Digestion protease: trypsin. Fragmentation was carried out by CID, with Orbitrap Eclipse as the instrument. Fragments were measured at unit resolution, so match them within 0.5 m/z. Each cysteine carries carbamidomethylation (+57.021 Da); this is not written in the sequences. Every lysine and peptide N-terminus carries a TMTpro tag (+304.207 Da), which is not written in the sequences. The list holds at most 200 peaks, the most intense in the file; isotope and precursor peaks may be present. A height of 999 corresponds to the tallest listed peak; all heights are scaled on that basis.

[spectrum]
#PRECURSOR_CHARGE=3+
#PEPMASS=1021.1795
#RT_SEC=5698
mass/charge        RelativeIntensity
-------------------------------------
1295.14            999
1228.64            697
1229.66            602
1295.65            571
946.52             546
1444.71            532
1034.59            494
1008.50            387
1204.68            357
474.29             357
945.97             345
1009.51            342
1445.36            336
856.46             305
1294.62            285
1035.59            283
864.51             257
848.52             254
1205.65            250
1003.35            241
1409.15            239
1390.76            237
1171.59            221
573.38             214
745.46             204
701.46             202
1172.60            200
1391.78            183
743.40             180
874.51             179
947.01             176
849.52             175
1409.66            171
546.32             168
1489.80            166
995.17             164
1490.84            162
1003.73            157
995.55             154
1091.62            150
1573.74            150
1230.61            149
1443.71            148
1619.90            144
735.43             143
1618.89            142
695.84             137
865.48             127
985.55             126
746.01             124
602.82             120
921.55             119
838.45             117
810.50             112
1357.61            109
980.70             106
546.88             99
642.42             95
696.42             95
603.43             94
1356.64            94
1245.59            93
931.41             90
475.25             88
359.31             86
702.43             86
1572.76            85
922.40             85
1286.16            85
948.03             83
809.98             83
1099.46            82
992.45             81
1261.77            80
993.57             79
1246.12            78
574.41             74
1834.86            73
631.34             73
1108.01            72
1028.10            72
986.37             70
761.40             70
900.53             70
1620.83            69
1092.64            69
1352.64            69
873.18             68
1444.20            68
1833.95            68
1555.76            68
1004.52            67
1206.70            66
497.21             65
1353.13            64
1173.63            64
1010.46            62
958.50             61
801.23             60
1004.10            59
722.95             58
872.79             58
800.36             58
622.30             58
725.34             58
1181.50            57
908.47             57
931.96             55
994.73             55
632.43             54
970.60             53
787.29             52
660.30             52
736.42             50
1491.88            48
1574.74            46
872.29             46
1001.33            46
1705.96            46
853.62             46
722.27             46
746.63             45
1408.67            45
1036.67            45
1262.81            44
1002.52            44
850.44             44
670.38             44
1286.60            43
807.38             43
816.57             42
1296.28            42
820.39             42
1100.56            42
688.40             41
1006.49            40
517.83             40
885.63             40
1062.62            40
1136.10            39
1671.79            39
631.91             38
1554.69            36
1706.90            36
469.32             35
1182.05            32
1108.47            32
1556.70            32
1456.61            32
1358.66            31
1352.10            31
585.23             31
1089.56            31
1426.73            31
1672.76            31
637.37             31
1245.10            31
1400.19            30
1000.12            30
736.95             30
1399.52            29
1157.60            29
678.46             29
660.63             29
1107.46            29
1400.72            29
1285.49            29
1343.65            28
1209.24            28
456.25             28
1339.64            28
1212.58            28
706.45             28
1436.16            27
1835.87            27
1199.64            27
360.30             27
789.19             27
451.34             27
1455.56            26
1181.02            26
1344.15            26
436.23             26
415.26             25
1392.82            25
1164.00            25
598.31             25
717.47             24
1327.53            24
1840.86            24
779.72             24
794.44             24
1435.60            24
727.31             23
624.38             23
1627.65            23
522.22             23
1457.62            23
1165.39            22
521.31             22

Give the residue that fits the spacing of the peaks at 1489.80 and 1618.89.
The observed gap, 129.09, agrees with the residue mass of glutamate (E), 129.04.

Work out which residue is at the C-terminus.
Arginine, i.e. R.

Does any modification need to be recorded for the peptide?
No, none to report.

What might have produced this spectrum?
SETLEGLGLGEVESQGYCFQVDLAR
Assignment confidence: 99%

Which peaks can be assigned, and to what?
359.31 y3, 360.30 y3 13C, 456.25 y4-H2O, 474.29 y4, 475.25 y4 13C, 521.31 b2, 573.38 y5, 574.41 y5 13C, 622.30 b3, 701.46 y6, 702.43 y6 13C, 717.47 b4-H2O, 735.43 b4, 745.46 b12 2+, 809.98 b13 2+, 848.52 y7, 849.52 y7 13C, 864.51 b5, 865.48 b5 13C, 921.55 b6, 922.40 b6 13C, 945.97 b16 2+, 1008.50 y8, 1034.59 b7, 1035.59 b7 13C, 1091.62 b8, 1092.64 b8 13C, 1099.46 y20 2+, 1171.59 y9, 1172.60 y9 13C, 1204.68 b9, 1205.65 b9 13C, 1228.64 y10, 1229.66 y10 13C, 1245.59 b20 2+, 1261.77 b10, 1262.81 b10 13C, 1294.62 b21 2+, 1356.64 y11, 1390.76 b11, 1391.78 b11 13C, 1443.71 y12, 1489.80 b12, 1490.84 b12 13C, 1572.76 y13, 1618.89 b13, 1619.90 b13 13C, 1671.79 y14, 1672.76 y14 13C, 1705.96 b14, 1706.90 b14 13C, 1833.95 b15, 1834.86 b15 13C

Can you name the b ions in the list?
b2, b3, b4, b5, b6, b7, b8, b9, b10, b11, b12, b13, b14, b15, b16, b20 and b21.